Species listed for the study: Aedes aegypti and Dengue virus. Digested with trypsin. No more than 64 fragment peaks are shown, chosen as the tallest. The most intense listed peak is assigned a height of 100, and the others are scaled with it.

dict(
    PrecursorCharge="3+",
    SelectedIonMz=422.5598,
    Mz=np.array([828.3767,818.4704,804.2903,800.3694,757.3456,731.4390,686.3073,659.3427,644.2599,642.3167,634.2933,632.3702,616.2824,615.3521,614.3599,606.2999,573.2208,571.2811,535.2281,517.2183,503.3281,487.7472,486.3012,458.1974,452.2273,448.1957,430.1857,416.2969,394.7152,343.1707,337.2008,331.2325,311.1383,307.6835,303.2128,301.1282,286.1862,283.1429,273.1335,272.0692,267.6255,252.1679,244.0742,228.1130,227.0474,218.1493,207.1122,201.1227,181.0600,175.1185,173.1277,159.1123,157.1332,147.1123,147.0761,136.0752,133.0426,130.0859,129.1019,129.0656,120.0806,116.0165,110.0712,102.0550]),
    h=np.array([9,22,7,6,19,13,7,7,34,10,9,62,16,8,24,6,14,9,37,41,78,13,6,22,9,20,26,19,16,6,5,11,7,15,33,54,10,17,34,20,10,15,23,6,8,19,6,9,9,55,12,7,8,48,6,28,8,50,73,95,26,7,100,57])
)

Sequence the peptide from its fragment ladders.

The precursor appears at m/z 422.5598 with charge 3+; its neutral mass is 1264.658 Da.

Starting from water plus a proton (19.018), the y series reads from the C-terminus:
y1 175.1185: +156.1007 = R
y2 303.2128: +128.0943 = K
y3 416.2969: +113.0841 = L/I
y4 503.3281: +87.0312 = S
y5 632.3702: +129.0421 = E
y6 731.4390: +99.0688 = V
y7 818.4704: +87.0314 = S
Last y -> MH+ (whole peptide): 447.19 = a gap of unknown composition

Here is the b series, read from the N-terminus and starting from a proton (1.007):
b2 301.1282: +300.1209 = a gap (could be H + Y, or N + W, in either order)
b3 448.1957: +147.0675 = F
b4 535.2281: +87.0324 = S
b5 634.2933: +99.0652 = V

Sequence with mass gaps: [gap 300.1209]FSVESLKR. I and L are not distinguished.

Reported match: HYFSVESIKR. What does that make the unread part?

- HY: calculated 300.122, observed 300.1209
Whole peptide: calculated 1264.656 Da, measured 1264.658.

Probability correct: 99%
Ion assignments: y1 at 175.12; y2 at 303.21; y3 at 416.30; y4 at 503.33; y4++ at 252.17; y5 at 632.37; y6 at 731.44; y7 at 818.47; b2 at 301.13; b3 at 448.20; b4 at 535.23; b5 at 634.29; y2-NH3 at 286.19; y4-NH3 at 486.30; y5-H2O at 614.36; y5-H2O++ at 307.68; b3-H2O at 430.19; b4-H2O at 517.22; b5-H2O at 616.28; a2 at 273.13; a5 at 606.30; internal-SI-CO at 173.13; internal-SI at 201.12; internal-YF-CO at 283.14; internal-YF at 311.14; imm(E) at 102.06; imm(H) at 110.07; imm(F) at 120.08; imm(Y) at 136.08